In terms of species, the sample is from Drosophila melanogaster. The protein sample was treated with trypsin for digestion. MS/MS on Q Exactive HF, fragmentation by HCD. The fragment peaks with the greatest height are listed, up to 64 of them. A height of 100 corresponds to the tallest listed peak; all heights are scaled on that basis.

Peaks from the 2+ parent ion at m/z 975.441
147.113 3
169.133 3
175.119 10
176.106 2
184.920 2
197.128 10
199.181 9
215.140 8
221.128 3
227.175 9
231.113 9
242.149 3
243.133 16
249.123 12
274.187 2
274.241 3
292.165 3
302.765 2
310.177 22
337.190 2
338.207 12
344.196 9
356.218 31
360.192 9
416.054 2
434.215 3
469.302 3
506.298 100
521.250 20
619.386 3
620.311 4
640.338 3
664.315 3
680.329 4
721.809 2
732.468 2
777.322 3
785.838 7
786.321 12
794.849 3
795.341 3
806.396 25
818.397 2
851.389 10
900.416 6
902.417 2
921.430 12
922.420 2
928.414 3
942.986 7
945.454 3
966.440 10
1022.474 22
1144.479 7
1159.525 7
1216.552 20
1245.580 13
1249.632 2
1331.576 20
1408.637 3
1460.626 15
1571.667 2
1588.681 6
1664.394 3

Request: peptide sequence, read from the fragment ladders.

Taking the precursor at m/z 975.441 with its charge of 2+, we get a neutral mass of 1948.867 Da.

Start at 19.018 (water plus a proton) and follow the y series from the C-terminus:
y1 175.119: +156.101 = R
y2 274.187: +99.068 = V
y3 434.215: +160.028 = C(+57.02)
y4 521.250: +87.035 = S
y5 620.311: +99.061 = V
y6 806.396: +186.085 = W
y7 921.430: +115.034 = D
y8 1022.474: +101.044 = T
y9 1159.525: +137.051 = H
y10 1216.552: +57.027 = G
y11 1331.576: +115.024 = D
y12 1460.626: +129.050 = E
y13 1588.681: +128.055 = Q
Gap from the last y ion to MH+: 361.19 = unidentified residues

Here is the b series, read from the N-terminus and starting from a proton (1.007):
b2 249.123: +248.116 = a mass that would fit F + T
b(n) 928.414: +679.291 = unidentified residues
b(n) 1144.479: +216.065 = a mass that would fit D + T, or E + S

Given the precursor mass, the b ion at 249.123 and the y ion at 1588.681 break bonds that are 113.08 apart: L/I

Reading, N- to C-terminus: {248.116}LQEDGHTDWVSC(cam)VR (unresolved stretches are given as masses). Read L as L or I.

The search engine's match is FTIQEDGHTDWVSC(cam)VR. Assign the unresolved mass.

FT weighs 248.116, for the gap of 248.116.
Its calculated mass is 1948.874 Da, and the precursor gives 1948.867.

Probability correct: 0.99
Peaks accounted for: y1 = 175.119; int. TI-H2O = 197.128; int. TI = 215.140; a2 = 221.128; b2-H2O = 231.113; int. IQ = 242.149; b2 = 249.123; y2 = 274.187; b3-H2O = 344.196; y3 = 434.215; y4 = 521.250; y5 = 620.311; y12-H2O^2+ = 721.809; y13-H2O^2+ = 785.838; y13-NH3^2+ = 786.321; y13^2+ = 794.849; y6 = 806.396; y14^2+ = 851.389; a8 = 900.416; y7 = 921.430; b8 = 928.414; parent-H2O^2+ = 966.440; y8 = 1022.474; b10 = 1144.479; y9 = 1159.525; y10 = 1216.552; y11 = 1331.576; y12 = 1460.626; y13-NH3 = 1571.667; y13 = 1588.681